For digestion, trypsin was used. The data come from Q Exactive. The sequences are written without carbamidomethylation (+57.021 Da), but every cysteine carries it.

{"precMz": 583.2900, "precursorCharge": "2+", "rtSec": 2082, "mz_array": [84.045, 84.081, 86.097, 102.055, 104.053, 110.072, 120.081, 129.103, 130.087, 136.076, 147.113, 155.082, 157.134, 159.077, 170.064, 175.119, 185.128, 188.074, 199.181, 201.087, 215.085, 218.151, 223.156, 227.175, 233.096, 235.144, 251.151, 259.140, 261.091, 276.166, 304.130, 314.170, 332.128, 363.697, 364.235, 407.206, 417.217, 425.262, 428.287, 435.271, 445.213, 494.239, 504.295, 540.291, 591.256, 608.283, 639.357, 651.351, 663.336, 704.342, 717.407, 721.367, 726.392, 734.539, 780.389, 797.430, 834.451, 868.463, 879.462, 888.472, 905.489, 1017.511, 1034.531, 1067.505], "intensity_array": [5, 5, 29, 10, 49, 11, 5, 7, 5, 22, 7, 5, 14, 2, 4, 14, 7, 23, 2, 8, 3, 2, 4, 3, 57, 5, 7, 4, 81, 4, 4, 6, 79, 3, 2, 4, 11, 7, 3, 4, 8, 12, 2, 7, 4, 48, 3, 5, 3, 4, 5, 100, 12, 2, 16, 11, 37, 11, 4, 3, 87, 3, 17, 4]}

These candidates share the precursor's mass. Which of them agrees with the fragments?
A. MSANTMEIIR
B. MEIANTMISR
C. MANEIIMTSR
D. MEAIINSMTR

D, peptide MEAIINSMTR. Matches (b and y ions) = 2 for A, 6 for B, 3 for C and 12 for D.

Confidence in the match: very high
Fragment assignments: immonium E-18 at 84.045, immonium L/I at 86.097, immonium E at 102.055, immonium M at 104.053, int(AI-28) at 157.134, y1 at 175.119, int(AI) at 185.128, int(II-28) at 199.181, int(EA) at 201.087, int(II) at 227.175, a2 at 233.096, y2-17 at 259.140, b2 at 261.091, y2 at 276.166, a3 at 304.130, int(EAI) at 314.170, b3 at 332.128, y3 at 407.206, a4 at 417.217, b4 at 445.213, y4 at 494.239, y5-17 at 591.256, y5 at 608.283, y6-17 at 704.342, y6 at 721.367, y7 at 834.451, y8 at 905.489, y9-17 at 1017.511, y9 at 1034.531
Probably co-isolated: HLIASEEVAASVDHIR [z=3] - b2 at 251.151, b3 at 364.235, y3 at 425.262, b4 at 435.271, y4 at 540.291, y5 at 639.357, b6 at 651.351, y6 at 726.392, b7 at 780.389, y7 at 797.430, y8 at 868.463, b8 at 879.462